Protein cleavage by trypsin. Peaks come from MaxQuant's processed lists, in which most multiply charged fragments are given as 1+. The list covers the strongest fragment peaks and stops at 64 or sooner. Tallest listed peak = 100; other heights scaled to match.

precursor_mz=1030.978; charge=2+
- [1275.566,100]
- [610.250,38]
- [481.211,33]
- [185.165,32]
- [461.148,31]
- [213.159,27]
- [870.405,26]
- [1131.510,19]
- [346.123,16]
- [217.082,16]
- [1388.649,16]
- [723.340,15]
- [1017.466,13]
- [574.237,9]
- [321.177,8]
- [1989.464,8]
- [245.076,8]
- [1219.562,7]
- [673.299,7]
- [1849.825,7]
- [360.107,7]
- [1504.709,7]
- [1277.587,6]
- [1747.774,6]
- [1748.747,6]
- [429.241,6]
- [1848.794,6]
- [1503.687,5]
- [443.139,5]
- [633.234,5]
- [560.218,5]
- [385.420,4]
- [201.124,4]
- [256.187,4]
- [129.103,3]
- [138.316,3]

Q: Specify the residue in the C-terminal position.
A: K, lysine.

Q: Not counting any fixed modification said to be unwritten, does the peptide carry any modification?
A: Yes. On the peptide: carbamidomethylation on C15.

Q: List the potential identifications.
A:
1) IVTDEDIGSNFFLEC[+57.0215]SSK (prob. 99%)

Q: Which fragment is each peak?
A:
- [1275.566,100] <y11>
- [610.250,38] <y5>
- [481.211,33] <y4>
- [185.165,32] <a2>
- [461.148,31] <int(TDED)>
- [213.159,27] <b2>
- [870.405,26] <y7>
- [1131.510,19] <y9>
- [346.123,16] <int(TDE)>
- [217.082,16] <int(TD)>
- [1388.649,16] <y12>
- [723.340,15] <y6>
- [1017.466,13] <y8>
- [574.237,9] <?>
- [321.177,8] <y3>
- [1989.464,8] <?>
- [245.076,8] <int(DE)>
- [1219.562,7] <?>
- [673.299,7] <b6>
- [1849.825,7] <?>
- [360.107,7] <?>
- [1504.709,7] <?>
- [1277.587,6] <?>
- [1747.774,6] <y15>
- [1748.747,6] <?>
- [429.241,6] <b4>
- [1848.794,6] <y16>
- [1503.687,5] <y13>
- [443.139,5] <?>
- [633.234,5] <?>
- [560.218,5] <?>
- [385.420,4] <?>
- [201.124,4] <int(VT)>
- [256.187,4] <?>
- [129.103,3] <y1-18>
- [138.316,3] <?>

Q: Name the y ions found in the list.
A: y3, y4, y5, y6, y7, y8, y9, y11, y12, y13, y15 and y16.

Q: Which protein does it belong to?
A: NEDD8-activating enzyme E1 regulatory subunit (LOC113495846, A0A7E5VQM0, Trichoplusia ni), residues 69 to 86.

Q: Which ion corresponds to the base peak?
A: At m/z 1275.566: y11, corresponding to the last 11 residues (GSNFFLECSSK), charge 1+.